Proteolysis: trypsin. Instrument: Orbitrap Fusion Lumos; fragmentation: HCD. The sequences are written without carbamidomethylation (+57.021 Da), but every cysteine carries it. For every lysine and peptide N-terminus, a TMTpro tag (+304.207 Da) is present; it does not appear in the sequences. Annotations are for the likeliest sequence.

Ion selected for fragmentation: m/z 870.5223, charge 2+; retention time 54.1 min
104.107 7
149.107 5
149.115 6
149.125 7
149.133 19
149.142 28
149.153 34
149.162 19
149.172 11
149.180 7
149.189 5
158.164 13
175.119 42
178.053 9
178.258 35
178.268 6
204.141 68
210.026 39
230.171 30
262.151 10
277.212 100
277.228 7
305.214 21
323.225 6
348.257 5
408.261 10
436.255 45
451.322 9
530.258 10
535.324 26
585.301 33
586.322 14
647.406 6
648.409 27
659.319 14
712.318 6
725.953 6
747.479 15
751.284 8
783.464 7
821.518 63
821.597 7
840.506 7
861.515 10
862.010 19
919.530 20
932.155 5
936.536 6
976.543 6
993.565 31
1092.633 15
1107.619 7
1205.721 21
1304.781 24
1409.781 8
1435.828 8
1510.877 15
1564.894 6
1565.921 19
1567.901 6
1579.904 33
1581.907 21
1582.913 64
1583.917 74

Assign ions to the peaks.
175.119 y1 +R | 821.518 y4 +VKD | 936.536 y5 +D | 993.565 y6 +G | 1092.633 y7 +V | 1205.721 y8 +L | 1304.781 y9 +V | 436.255 b1 +M | 535.324 b2 +V | 648.409 b3 +L | 747.479 b4 +V | 919.530 b6 +GD | 725.953 b8++ +VK | 1565.921 b9 +D | 783.464 b9++ | 976.543 y6-NH3 | 408.261 a1 | 861.515 precursor-H2O++ | 862.010 precursor-NH3++ | 647.406 DVK internal | 305.214 whole tag

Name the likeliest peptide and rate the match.
MVLVGDVKDR
Assignment confidence: very high, 99%
Other possibilities: none in contention

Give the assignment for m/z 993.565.
Ion y6 is the peak at m/z 993.565: the last 6 residues (GDVKDR), charge 1+.

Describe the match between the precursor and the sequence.
The calculated m/z equals 870.5203; accordingly, the error equals +2.3 ppm.

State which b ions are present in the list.
b1, b2, b3, b4, b6, b8 and b9.

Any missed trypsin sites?
1 skipped, after K8.